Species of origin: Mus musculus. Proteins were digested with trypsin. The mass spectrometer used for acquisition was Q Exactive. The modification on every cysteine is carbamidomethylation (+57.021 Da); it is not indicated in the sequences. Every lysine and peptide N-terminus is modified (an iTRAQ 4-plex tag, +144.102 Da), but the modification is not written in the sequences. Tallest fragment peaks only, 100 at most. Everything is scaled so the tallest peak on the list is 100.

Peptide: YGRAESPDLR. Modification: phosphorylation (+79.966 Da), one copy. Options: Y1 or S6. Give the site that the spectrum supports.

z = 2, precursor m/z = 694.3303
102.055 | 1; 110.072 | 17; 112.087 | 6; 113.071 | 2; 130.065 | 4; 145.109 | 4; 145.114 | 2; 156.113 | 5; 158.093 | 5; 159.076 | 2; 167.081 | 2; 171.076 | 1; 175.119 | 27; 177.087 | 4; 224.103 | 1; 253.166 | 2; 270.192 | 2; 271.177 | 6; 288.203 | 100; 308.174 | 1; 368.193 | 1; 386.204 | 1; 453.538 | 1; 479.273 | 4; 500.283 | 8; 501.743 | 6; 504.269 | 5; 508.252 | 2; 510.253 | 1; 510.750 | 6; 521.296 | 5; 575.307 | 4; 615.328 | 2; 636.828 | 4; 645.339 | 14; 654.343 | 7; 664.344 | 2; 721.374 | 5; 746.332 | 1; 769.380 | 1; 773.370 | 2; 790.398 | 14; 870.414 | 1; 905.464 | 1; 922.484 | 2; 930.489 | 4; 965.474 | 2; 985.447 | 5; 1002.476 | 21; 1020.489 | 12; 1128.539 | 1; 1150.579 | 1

Compatible with b1 at 308.174, b3 at 521.296 and b5 at 721.374: S6. Not compatible: Y1. Result: site S6, YGRAES(ph)PDLR.

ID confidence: 0.99
Fragment assignments: y1 +R at 175.119; y2 +L at 288.203; y4 +PD at 500.283; b1 +Y at 308.174; b3 +GR at 521.296; b5 +AE at 721.374; y1-NH3 at 158.093; y2-H2O at 270.192; y2-NH3 at 271.177; y3-NH3 at 386.204; y7-H3PO4 at 769.380; b3-NH3 at 504.269; b4-NH3 at 575.307; b6-H3PO4 at 790.398; b8-H3PO4 at 1002.476; b8-H3PO4 2+ at 501.743; prec-H3PO4 2+ at 645.339; imm(E) at 102.055; imm(R-NH3) at 112.087; whole tag at 145.109